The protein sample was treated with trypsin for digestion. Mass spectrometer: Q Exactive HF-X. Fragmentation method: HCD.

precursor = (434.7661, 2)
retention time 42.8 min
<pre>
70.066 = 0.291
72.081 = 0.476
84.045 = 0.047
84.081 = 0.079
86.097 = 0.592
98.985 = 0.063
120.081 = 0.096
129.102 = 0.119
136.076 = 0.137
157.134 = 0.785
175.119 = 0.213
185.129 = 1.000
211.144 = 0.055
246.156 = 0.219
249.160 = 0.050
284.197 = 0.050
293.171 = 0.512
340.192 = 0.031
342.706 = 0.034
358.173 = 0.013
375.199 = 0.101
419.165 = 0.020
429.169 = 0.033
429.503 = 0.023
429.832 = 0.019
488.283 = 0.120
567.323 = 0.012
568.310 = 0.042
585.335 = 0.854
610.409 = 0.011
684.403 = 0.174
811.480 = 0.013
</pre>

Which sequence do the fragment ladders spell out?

The precursor has m/z 434.7661 and charge 2+, which gives a neutral mass of 867.518 Da.

From the C-terminus, the y series, with water plus one proton (19.018) as its origin:
y1 175.119: +156.101 = R
y2 246.156: +71.037 = A
y3 375.199: +129.043 = E
y4 488.283: +113.084 = L/I
y5 585.335: +97.052 = P
y6 684.403: +99.068 = V
Taking the last y ion from MH+ leaves 184.12 = a gap consistent with A + L/I

b series, read from the N-terminus, starting from a proton (1.007):
b2 185.129: +184.122 = a gap consistent with A + L/I
b3 284.197: +99.068 = V

Combined: <gap 184.122>VPLEAR. These steps give only the mass of each gap. Read L as L or I.

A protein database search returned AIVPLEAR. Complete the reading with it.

184.122: AI, 184.121 by calculation
Total: 867.518 Da calculated, 867.518 Da from the precursor.

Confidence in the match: secure, 99%
Fragment assignments:
imm P 70.066
imm V 72.081
imm E-H2O 84.045
imm L/I 86.097
a2 157.134
y1 175.119
b2 185.129
int(PL) 211.144
y2 246.156
b3 284.197
y5++ 293.171
y6++ 342.706
y3-NH3 358.173
y3 375.199
y4 488.283
y5-H2O 567.323
y5-NH3 568.310
y5 585.335
y6 684.403